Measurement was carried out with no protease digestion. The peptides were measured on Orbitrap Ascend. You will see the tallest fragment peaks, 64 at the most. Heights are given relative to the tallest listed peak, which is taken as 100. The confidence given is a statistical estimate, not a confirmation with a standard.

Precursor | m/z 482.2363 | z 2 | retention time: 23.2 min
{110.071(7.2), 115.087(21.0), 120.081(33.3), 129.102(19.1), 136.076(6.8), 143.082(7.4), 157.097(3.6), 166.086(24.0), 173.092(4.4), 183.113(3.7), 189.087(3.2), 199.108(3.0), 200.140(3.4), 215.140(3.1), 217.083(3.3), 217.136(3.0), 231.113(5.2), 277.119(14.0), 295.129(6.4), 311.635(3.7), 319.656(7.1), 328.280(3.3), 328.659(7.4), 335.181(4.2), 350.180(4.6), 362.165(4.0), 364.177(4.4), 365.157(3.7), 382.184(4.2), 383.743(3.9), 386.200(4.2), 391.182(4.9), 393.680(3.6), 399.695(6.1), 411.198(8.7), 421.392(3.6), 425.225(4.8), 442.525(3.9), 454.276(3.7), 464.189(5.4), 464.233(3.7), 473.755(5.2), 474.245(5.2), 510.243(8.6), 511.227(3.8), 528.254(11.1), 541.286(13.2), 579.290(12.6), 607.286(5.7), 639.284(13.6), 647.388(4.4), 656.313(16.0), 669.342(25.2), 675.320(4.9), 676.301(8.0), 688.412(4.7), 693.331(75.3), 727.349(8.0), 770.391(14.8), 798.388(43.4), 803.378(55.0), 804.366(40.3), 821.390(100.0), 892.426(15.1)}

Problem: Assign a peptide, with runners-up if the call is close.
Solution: AAQNRQEF
Est. probability: 99%

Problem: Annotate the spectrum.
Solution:
ion	m/z
a2	115.09
F immonium	120.08
b2	143.08
y1	166.09
y2-H2O	277.12
y2	295.13
b7-NH3 2+	391.18
b7 2+	399.70
y6 2+	411.20
NRQE internal	528.25
b5	541.29
y4	579.29
b6	669.34
y5-H2O	675.32
y5-NH3	676.30
y5	693.33
a7	770.39
b7	798.39
y6-H2O	803.38
y6-NH3	804.37
y6	821.39
y7	892.43

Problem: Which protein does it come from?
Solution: Tetratricopeptide repeat protein 19, mitochondrial (TTC19, Q6DKK2), residues 190 to 197.